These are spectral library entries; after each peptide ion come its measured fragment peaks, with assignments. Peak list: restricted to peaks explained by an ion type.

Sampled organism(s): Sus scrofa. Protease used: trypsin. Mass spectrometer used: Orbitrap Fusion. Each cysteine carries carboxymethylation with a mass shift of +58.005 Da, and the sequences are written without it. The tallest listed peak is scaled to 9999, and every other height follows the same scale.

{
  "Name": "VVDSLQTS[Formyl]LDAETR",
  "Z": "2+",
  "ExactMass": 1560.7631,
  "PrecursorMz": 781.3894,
  "mzs": [1363.624,1346.614,1345.612,1248.606,1161.572,1048.488,1031.464,1030.477,920.431,819.387,772.380,704.360,625.317,591.275,515.747,514.293,496.279,486.295,476.248,444.213,415.219,405.212,401.204,383.194,314.172,302.135,276.168,242.150,203.067,201.124,199.145,175.120,171.150],
  "intensities": [5170,767,567,2568,2430,9999,2934,1328,9384,4008,1082,1016,456,1442,874,828,1014,1006,2142,396,1304,455,1816,1186,1634,504,1496,542,431,1053,2254,836,4279],
  "assignment": ["y12+","y12-NH3+","y12-H2O+","y11+","y10+","y9+","y9-NH3+","y9-H2O+","y8+","y7+","precursor-H2O++","y6+","b6-NH3+","y5+","y9-H2O++","b5+","b5-H2O+","a5+","y4+","int(DSLQ)","int(VDSL)","y3+","b4+","b4-H2O+","b3+","int(VDS)","y2+","int(LQ)","int(DS)","int(SL)","b2+","y1+","a2+"]
}
Posterior probability: 0.90